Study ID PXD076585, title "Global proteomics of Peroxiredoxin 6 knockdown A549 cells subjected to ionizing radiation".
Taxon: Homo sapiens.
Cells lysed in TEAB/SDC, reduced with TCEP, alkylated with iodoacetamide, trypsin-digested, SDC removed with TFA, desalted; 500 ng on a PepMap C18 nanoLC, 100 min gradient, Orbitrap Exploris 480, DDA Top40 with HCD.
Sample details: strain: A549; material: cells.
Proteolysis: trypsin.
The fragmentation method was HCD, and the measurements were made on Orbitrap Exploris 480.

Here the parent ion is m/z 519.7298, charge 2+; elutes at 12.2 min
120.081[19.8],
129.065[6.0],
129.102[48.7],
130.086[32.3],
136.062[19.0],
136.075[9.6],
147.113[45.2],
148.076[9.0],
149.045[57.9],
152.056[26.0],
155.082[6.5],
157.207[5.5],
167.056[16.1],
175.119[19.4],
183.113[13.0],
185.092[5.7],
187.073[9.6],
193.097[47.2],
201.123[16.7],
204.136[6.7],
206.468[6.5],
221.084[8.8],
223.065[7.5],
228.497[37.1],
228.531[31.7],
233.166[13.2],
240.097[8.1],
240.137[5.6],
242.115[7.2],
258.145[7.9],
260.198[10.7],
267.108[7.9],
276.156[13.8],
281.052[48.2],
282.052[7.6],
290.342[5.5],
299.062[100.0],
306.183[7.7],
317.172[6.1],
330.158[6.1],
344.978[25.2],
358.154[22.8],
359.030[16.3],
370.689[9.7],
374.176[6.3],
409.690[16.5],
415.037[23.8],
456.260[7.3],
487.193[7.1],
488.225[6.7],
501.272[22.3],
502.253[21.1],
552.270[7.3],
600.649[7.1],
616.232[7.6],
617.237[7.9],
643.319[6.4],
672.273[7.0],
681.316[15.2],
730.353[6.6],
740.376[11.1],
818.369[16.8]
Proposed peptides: {"[+57.0215]-YHEEFEK": "90%"}
PTMs: carbamidomethylation on the N-terminus
Formula: C47H63N11O16
Calculated mass: 1037.4454 Da
Share of listed intensity explained: 31%
Protein match: LIM and SH3 domain protein 1 (LASP1, Q14847)
Ion assignments:
120.081[19.8] imm F,
129.065[6.0] ?,
129.102[48.7] y1-H2O,
130.086[32.3] y1-NH3,
136.062[19.0] ?,
136.075[9.6] imm Y,
147.113[45.2] y1,
148.076[9.0] ?,
149.045[57.9] ?,
152.056[26.0] ?,
155.082[6.5] ?,
157.207[5.5] ?,
167.056[16.1] ?,
175.119[19.4] ?,
183.113[13.0] ?,
185.092[5.7] ?,
187.073[9.6] ?,
193.097[47.2] a1,
201.123[16.7] ?,
204.136[6.7] ?,
206.468[6.5] ?,
221.084[8.8] ?,
223.065[7.5] ?,
228.497[37.1] ?,
228.531[31.7] ?,
233.166[13.2] ?,
240.097[8.1] ?,
240.137[5.6] ?,
242.115[7.2] ?,
258.145[7.9] y2-H2O,
260.198[10.7] ?,
267.108[7.9] ?,
276.156[13.8] y2,
281.052[48.2] ?,
282.052[7.6] ?,
290.342[5.5] ?,
299.062[100.0] ?,
306.183[7.7] ?,
317.172[6.1] ?,
330.158[6.1] a2,
344.978[25.2] ?,
358.154[22.8] b2,
359.030[16.3] ?,
370.689[9.7] ?,
374.176[6.3] ?,
409.690[16.5] y6++,
415.037[23.8] ?,
456.260[7.3] ?,
487.193[7.1] b3,
488.225[6.7] ?,
501.272[22.3] ?,
502.253[21.1] ?,
552.270[7.3] y4,
600.649[7.1] ?,
616.232[7.6] b4,
617.237[7.9] ?,
643.319[6.4] ?,
672.273[7.0] ?,
681.316[15.2] y5,
730.353[6.6] ?,
740.376[11.1] ?,
818.369[16.8] y6